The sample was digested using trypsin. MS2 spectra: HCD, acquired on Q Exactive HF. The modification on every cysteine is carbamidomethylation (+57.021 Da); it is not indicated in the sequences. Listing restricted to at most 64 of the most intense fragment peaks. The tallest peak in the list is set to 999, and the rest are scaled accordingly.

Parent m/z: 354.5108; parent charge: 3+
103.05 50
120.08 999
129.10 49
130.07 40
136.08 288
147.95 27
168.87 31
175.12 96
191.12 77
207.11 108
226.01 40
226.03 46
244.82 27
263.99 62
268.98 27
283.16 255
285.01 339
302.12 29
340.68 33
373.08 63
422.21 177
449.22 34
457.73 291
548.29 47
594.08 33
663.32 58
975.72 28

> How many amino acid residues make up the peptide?
8 residues in total.

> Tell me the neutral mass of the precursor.
From (m/z − 1.00728) × 3 we get 1060.511 Da.

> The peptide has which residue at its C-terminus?
Residue: arginine (R).

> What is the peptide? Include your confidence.
FAYDSFRR, probability 99%

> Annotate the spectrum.
120.08 is immonium F | 136.08 is immonium Y | 175.12 is y1 | 191.12 is a2 | 283.16 is y4(2+) | 340.68 is y5(2+) | 422.21 is y6(2+) | 449.22 is y7-17(2+) | 457.73 is y7(2+) | 548.29 is y4-17 | 663.32 is y5-17

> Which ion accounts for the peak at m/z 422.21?
That's y6(2+) at m/z 422.21, in other words the last 6 residues (YDSFRR), charge 2+.

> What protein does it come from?
Pyruvate, phosphate dikinase 1, chloroplastic (PPDK, O23404, Arabidopsis thaliana), residues 219 to 226; the same sequence is also encoded elsewhere (other genes: 3).

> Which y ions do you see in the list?
y1, y4, y5, y6 and y7.